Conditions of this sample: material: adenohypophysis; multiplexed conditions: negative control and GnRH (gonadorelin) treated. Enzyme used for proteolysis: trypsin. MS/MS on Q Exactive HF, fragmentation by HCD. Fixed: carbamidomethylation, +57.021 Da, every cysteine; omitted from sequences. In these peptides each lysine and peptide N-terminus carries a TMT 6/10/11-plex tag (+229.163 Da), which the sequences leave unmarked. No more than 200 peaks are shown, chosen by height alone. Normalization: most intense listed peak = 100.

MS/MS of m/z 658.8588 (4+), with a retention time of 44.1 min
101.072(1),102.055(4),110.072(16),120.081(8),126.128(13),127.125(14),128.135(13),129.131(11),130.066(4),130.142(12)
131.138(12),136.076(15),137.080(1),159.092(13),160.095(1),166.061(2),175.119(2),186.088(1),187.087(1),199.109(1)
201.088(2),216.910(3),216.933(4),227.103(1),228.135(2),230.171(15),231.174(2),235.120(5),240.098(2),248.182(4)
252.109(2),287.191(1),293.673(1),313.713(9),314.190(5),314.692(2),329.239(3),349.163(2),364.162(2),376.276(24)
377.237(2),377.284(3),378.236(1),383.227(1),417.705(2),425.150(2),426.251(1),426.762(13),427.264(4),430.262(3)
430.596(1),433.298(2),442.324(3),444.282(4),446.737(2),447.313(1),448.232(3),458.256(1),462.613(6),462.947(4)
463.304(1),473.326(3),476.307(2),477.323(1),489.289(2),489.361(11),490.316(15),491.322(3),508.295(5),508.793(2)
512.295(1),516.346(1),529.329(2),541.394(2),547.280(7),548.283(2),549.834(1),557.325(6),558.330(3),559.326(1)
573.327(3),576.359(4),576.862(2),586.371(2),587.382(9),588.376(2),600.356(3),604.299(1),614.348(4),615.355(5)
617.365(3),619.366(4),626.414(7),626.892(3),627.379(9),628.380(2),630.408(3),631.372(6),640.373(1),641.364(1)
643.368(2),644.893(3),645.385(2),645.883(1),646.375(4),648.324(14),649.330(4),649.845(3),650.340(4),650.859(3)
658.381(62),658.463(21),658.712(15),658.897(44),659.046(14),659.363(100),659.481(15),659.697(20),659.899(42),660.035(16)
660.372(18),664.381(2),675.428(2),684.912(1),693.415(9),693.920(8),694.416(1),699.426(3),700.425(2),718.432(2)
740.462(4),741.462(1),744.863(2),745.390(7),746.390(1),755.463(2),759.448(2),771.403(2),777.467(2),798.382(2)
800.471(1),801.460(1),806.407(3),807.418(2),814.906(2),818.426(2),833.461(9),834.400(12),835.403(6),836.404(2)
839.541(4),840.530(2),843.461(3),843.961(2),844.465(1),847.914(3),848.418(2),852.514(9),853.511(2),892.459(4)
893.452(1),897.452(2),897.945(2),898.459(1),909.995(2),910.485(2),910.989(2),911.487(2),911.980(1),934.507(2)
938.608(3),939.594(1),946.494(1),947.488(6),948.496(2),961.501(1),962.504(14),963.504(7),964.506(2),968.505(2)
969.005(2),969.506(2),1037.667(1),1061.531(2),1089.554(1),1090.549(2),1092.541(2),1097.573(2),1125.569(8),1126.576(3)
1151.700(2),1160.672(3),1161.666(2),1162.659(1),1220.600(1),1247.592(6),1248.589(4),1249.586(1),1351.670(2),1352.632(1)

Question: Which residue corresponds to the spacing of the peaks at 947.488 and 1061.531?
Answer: With a residue mass of 114.043, asparagine (N) matches the gap of 114.043.

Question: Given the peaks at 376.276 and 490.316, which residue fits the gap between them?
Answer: The observed gap, 114.040, agrees with the residue mass of asparagine (N), 114.043.

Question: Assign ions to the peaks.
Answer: 376.276 is y1+, 110.072 is imm. H, 230.171 is tag ion, 490.316 is y2+, 127.125 is reporter ion, 648.324 is b4+, 159.092 is imm. W, 128.135 is reporter ion, 126.128 is reporter ion, 130.142 is reporter ion, 834.400 is b5+, 131.138 is reporter ion, 129.131 is reporter ion, 627.379 is y3+, 693.415 is y10++, 693.920 is y10++ iso1, 547.280 is b3+, 462.613 is y10+++, 1247.592 is b9+, 835.403 is b5+ iso1, 947.488 is b6+, 314.190 is y3++, 576.359 is y8++, 740.462 is y4+, 1248.589 is b9+ iso1, 462.947 is y10+++ iso1, 839.541 is y5+, 649.330 is b4+ iso1, 644.893 is y9++, 806.407 is a5+, 491.322 is y2+ iso1, 430.262 is y9+++, 938.608 is y6+, 847.914 is b13++, 448.232 is int(PHNV), 843.461 is y13++, 848.418 is b13++ iso1, 628.380 is y3+ iso1, 576.862 is y8++ iso1, 231.174 is tag ion iso1, 349.163 is int(PHN), 548.283 is b3+ iso1, 314.692 is y3++ iso1, 798.382 is b12++, 948.496 is b6+ iso1, 897.452 is b14++, 1151.700 is y8+, 1061.531 is b7+, 843.961 is y13++ iso1, 836.404 is b5+ iso2, 430.596 is y9+++ iso1, 1249.586 is b9+ iso2, 1037.667 is y7+, 844.465 is y13++ iso2, 694.416 is y10++ iso2, 741.462 is y4+ iso1, 684.912 is y10-NH3++, 160.095 is imm. W iso1

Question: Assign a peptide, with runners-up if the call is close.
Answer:
1. AMDTWLNADPHNVVVLHNK: 99%
Probably co-isolated: FLEVDEYPEHIK, charge 3, m/z 659.70; its peaks: 489.361 is y2+, 619.366 is b3+, 718.432 is b4+, 755.463 is y4+, 833.461 is b5+, 852.514 is y5+, 962.504 is b6+, 1125.569 is b7+, 1351.670 is b9+